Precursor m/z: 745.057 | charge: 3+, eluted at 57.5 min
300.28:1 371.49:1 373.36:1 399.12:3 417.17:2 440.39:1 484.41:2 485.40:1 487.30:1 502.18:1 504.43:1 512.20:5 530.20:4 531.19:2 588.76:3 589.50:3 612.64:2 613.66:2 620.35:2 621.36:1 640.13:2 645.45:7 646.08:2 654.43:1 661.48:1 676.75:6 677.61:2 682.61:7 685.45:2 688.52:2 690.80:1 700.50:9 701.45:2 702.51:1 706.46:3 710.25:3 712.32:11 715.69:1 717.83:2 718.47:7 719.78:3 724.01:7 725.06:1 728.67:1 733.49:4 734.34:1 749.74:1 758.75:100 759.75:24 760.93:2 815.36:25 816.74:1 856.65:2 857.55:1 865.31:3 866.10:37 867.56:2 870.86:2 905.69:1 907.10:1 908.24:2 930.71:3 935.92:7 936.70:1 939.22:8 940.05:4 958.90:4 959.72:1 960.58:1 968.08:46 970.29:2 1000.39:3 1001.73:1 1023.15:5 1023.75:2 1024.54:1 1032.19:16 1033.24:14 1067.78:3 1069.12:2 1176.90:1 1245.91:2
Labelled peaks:
y10++	588.76
y13++ +PEL	758.75
y16++ +M[Oxidation]TL	939.22
y18++ +EG	1032.19
y19++ +A	1067.78
y19+++	712.32
b7	718.47
b8 +P	815.36
b7-H2O	700.50
b7-H2O isotope	701.45
Assignment: VAEGM[Oxidation]TLPELGYTQDKIVPR (secure)
Modifications: oxidation on M5
Calculated mass: 2232.1460 Da
Bonds covered: 6 of 19
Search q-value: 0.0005
Protein's organism: Drosophila melanogaster

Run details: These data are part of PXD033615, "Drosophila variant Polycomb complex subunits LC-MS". Organism(s): Drosophila melanogaster. Recorded for this sample: material: embryo nuclear extract; time: 12 to 24 h embryos; treatment: bait Ez and Jarid2 (split-tag); genotype: split-tag transgenic line; method: split-tag affinity purification. Digest: trypsin. The fragmentation method was CID. Fragment masses are of low resolution, good to about 0.5 m/z.